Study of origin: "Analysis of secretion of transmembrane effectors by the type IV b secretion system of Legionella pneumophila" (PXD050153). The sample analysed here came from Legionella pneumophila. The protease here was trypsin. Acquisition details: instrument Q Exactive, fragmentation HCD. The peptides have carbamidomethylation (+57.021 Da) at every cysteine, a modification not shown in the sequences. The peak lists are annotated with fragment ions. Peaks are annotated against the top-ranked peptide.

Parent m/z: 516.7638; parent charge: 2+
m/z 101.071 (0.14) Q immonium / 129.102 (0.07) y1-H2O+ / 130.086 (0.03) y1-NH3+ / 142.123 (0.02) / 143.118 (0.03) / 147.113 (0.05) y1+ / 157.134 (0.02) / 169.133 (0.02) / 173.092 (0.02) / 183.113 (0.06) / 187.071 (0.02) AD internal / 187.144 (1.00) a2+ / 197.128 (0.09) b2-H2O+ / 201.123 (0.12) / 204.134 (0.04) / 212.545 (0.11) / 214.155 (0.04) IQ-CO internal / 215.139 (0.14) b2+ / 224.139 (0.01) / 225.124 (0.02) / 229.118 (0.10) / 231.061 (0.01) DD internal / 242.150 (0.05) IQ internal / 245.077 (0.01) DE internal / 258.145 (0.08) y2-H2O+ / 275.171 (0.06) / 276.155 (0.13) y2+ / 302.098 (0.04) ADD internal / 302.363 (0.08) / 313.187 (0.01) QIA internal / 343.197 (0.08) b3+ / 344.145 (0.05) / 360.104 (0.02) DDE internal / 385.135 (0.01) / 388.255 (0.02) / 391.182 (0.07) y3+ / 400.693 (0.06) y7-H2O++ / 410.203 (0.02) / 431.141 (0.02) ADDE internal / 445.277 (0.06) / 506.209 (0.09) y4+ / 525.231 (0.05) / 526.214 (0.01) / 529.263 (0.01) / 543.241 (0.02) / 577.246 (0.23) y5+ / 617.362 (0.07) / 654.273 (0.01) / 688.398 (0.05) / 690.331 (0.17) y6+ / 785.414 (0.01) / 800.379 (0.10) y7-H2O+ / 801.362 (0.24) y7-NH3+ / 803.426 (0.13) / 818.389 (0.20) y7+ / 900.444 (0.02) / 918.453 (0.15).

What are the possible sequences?
TIQIADDEK (prob. 99%)

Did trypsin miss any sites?
None were missed.

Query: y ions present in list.
y1, y2, y3, y4, y5, y6 and y7.

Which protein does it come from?
SPOR domain-containing protein (JBJ86_07560, A0A2S6F6M3), residues 97 to 105 (shared; other genes: 3).

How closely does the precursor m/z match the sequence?
Expected m/z 516.7640; deviation -0.4 ppm.